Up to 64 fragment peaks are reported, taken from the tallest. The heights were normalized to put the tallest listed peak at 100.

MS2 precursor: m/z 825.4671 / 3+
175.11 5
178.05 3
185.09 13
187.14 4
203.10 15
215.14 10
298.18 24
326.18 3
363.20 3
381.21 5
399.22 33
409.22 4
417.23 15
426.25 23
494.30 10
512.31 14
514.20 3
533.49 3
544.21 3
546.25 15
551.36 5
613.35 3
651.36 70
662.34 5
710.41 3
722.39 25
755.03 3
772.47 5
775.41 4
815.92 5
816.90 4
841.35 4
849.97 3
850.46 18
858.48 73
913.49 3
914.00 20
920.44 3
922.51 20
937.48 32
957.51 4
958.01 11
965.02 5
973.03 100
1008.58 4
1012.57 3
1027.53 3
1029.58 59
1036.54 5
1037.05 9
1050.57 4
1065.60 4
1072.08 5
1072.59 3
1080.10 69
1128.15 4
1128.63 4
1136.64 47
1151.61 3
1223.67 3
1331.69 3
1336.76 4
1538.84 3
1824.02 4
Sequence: TTLTITQPRPTLTLSQAPQPGPR, 99%
Mods: none
Elemental formula: C108H184N32O34
Monoisotopic mass: 2473.3653 Da
Error: +5.7 ppm
Protein's organism: Homo sapiens
Precursor neutral mass: 2473.379 Da
Order taken from the database: P8-R9, P10-L12, P18-Q19, P20-R23
Peak assignments:
m/z 175.11: a2
m/z 185.09: b2-H2O
m/z 187.14: int(TL-CO)
m/z 203.10: b2
m/z 215.14: int(TL)
m/z 298.18: b3-H2O
m/z 326.18: y6++
m/z 399.22: b4-H2O
m/z 409.22: y4-NH3
m/z 417.23: b4
m/z 426.25: y4
m/z 512.31: b5-H2O
m/z 651.36: y6
m/z 722.39: y7
m/z 849.97: y16-NH3++
m/z 850.46: y8
m/z 858.48: y16++
m/z 914.00: y17-NH3++
m/z 922.51: y17++
m/z 937.48: y9
m/z 973.03: y18++
m/z 1012.57: b9
m/z 1029.58: y19++
m/z 1050.57: y10
m/z 1080.10: y20++
m/z 1136.64: y21++
m/z 1151.61: y11
m/z 1824.02: b17

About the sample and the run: The sample is from Homo sapiens. The sample: strain: HEK293T; material: cells. Proteolysis was carried out with trypsin. The experiment used HCD for fragmentation.